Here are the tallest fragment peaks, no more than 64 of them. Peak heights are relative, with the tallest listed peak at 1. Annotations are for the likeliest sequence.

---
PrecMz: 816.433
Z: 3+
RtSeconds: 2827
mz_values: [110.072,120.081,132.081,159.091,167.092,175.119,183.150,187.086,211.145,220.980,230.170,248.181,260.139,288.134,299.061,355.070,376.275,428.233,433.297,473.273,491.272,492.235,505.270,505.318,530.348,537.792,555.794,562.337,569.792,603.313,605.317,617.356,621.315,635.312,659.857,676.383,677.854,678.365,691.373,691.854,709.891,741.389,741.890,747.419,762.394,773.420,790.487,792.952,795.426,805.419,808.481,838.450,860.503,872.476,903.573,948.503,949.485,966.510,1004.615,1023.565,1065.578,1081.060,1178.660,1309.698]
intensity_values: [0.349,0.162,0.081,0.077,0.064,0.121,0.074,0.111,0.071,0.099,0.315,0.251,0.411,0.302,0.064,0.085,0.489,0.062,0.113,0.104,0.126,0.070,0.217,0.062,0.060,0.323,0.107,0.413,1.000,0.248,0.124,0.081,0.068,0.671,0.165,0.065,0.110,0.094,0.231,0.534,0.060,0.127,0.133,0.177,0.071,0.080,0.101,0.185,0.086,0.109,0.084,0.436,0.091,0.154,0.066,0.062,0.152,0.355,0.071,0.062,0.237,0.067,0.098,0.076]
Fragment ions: imm. H (110.072), imm. F (120.081), internal LP-CO (183.150), internal LP (211.145), cleaved tag (230.170), y1 (376.275), b2-CH4SO (428.233), b2 (492.235), b7++ (505.270), y2 (505.318), y3 (562.337), b8++ (569.792), b3 (605.317), b9++ (635.312), b10++ (691.854), b11++ (741.389), b11++ 13C (741.890), b12++ (805.419), b6-CH4SO (808.481), y5 (838.450), b6 (872.476), y6-H2O (948.503), y6-NH3 (949.485), y6 (966.510), y7 (1065.578), y8 (1178.660), y9 (1309.698)
Sequence: [+229.1629]-M[+15.9949]DLPIGHEMLVQFEGEK[+229.1629]
Reliability: 0.99
Lower-ranked matches: n/a
Modifications: a TMT 6/10/11-plex tag on the N-terminus, oxidation on M1 and a TMT 6/10/11-plex tag on K17
Molecular formula: C103[13C]8H177N23[15N]2O32S2
Calculated monoisotopic mass: 2446.2642 Da
Explained intensity: 59%
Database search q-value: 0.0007
Residues whose order the peaks leave open: M1-D2, P4-G6, F13-E14

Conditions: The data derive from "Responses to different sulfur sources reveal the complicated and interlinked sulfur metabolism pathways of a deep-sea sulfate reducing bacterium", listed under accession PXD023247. Sample species: Oceanidesulfovibrio marinus. A sulfate-reducing bacterium isolated from deep-sea cold seep sediment was grown in sulfate-reducing medium with different added sulfur sources (sulfate, thiosulfate, sulfite, sulfide) or incubated in situ at a cold seep versus the laboratory, and its proteome was compared by TMT-labelled quantitative proteomics. The runs are high-pH reverse-phase fractions of a pooled TMT-labelled peptide mixture. Sample details: run type: fraction series; strain: CS1; material: cells. Enzymatic digestion was performed using trypsin. Instrument used: Q Exactive Plus. Fragmentation used: HCD.